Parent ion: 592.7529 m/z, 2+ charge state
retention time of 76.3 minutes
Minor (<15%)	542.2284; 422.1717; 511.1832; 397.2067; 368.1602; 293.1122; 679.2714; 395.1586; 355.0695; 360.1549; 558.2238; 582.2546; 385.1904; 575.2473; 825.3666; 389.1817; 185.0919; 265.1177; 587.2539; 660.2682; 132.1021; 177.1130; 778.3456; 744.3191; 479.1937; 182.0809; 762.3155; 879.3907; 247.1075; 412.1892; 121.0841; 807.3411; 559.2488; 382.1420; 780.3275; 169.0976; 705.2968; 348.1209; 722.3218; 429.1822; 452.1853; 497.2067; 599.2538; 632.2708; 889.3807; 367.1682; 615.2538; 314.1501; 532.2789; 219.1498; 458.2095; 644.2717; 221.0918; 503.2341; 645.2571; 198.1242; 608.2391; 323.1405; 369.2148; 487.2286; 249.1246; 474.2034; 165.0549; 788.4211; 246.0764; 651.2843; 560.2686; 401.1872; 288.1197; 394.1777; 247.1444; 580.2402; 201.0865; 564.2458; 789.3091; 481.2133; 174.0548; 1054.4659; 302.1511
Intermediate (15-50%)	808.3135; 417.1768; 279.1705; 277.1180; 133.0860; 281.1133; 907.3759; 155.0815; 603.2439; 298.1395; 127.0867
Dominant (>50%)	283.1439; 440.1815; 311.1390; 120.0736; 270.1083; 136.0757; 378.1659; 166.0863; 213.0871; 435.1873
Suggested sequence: YFEYFGPDF (prob. 99%)
Modifications: none
Calculated monoisotopic mass: 1183.4862 Da
Error: +4.2 ppm
Intensity explained: 62%
Backbone bonds with an ion: 7 of 8
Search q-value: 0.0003
Matched peaks: {"127.0867": "int(GP-CO)", "136.0757": "imm. Y", "155.0815": "int(GP)", "166.0863": "y1", "185.0919": "int(PD-CO)", "213.0871": "int(PD)", "249.1246": "int(FE-CO)", "265.1177": "int(EY-CO)", "270.1083": "int(GPD)", "277.1180": "int(FE)", "281.1133": "y2", "283.1439": "a2", "293.1122": "int(EY)", "302.1511": "int(FGP)", "311.1390": "b2", "360.1549": "y3-H2O", "368.1602": "int(YFG)", "378.1659": "y3", "412.1892": "a3", "417.1768": "y4-H2O", "422.1717": "b3-H2O", "435.1873": "y4", "440.1815": "b3", "497.2067": "int(EYFG)", "564.2458": "y5-H2O", "575.2473": "a4", "582.2546": "y5", "587.2539": "int(FEYF)", "603.2439": "b4", "807.3411": "b6"}

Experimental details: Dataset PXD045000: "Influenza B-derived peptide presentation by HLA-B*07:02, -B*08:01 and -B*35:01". Taxonomy: Homo sapiens. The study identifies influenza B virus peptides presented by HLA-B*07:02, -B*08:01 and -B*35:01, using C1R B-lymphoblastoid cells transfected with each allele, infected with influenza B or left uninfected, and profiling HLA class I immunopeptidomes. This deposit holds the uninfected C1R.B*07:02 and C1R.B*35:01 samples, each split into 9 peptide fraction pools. The sample: strain: C1R.B*35:01; material: B-lymphoblastoid cells; genotype: transfected with HLA-B*35:01; treatment: uninfected; extract: HLA class I peptides immunopurified with W6/32 antibody; fraction: pool 8. The samples were not digested with a protease. The peptides were measured on Q Exactive.